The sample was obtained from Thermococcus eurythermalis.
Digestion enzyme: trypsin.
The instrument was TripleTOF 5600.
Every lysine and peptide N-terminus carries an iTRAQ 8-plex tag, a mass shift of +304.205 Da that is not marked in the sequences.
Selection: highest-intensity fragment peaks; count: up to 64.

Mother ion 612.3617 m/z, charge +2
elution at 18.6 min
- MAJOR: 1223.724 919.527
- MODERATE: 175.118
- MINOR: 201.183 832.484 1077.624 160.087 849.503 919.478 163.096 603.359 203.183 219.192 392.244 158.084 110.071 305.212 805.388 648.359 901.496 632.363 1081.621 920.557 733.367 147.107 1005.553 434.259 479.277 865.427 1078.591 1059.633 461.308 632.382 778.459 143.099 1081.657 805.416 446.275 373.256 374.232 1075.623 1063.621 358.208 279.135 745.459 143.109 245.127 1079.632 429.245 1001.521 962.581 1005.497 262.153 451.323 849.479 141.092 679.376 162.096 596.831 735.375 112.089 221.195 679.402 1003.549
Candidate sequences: {"SSISVALSR": "99%"}
PTMs: only the fixed ones; Elemental formula: C45[13C]7H94N15[15N]O17; Calculated monoisotopic mass: 1222.7188 Da; Precursor mass error: -8.1 ppm; Share of listed intensity explained: 47%; Backbone bonds with an ion: 8 of 8; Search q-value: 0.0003; Protein match: HTH-type transcriptional regulator (TEU_06265, A0A097QU05); Organism: Thermococcus eurythermalis; Neutral mass: 1222.709 Da; Residues the ladder does not order: none
Ion assignments:
imm(R-NH3)	112.089
y1	175.118
y2-NH3	245.127
y2	262.153
cleaved tag	305.212
y3-NH3	358.208
b1	392.244
y4-NH3	429.245
y4	446.275
b2	479.277
p-H2O^2+	603.359
y6	632.382
b4	679.402
y7	745.459
b5	778.459
y8	832.484
b6	849.503
b7	962.581
p	1223.724